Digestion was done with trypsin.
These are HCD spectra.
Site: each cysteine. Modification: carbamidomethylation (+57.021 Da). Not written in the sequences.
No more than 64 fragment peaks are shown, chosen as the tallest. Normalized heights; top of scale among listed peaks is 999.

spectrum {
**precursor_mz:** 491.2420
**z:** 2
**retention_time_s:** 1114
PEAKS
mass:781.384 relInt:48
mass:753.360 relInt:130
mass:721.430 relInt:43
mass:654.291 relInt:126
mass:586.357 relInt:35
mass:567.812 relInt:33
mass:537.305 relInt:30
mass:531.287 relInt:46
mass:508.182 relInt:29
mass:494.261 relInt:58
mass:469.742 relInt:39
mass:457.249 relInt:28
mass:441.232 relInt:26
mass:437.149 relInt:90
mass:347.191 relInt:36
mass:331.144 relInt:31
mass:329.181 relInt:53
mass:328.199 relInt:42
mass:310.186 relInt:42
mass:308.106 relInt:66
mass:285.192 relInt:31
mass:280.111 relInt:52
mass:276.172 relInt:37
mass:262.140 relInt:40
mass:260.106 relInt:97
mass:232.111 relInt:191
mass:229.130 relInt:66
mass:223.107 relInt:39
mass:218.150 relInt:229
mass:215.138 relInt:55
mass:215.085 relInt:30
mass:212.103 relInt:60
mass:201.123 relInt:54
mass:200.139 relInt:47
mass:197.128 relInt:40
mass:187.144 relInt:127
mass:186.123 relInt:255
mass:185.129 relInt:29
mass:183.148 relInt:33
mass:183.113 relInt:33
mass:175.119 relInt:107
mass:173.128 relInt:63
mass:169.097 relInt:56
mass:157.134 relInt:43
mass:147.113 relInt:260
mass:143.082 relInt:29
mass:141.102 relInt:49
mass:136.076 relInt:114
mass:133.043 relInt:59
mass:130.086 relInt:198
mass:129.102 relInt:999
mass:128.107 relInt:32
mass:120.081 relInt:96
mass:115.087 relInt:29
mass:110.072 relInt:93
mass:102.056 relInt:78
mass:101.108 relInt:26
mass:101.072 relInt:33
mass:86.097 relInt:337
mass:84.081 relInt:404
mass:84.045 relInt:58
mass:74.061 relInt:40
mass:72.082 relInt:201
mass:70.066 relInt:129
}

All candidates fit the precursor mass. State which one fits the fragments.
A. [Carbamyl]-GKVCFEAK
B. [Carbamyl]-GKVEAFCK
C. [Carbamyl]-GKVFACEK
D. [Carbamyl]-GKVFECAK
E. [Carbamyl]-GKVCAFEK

Result: A, [Carbamyl]-GKVCFEAK.

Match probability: 90%
Fragment annotation: 72.082 -> V immonium; 84.045 -> E-H2O immonium; 84.081 -> K-NH3 immonium; 101.108 -> K immonium; 102.056 -> E immonium; 120.081 -> F immonium; 129.102 -> y1-H2O; 130.086 -> y1-NH3; 133.043 -> C(cam) immonium; 147.113 -> y1; 200.139 -> y2-H2O; 201.123 -> y2-NH3; 212.103 -> b2-NH3; 218.150 -> y2; 229.130 -> b2; 310.186 -> b3-H2O; 328.199 -> b3; 329.181 -> y3-H2O; 347.191 -> y3; 437.149 -> internal CFE; 441.232 -> y7++; 494.261 -> y4; 654.291 -> y5; 753.360 -> y6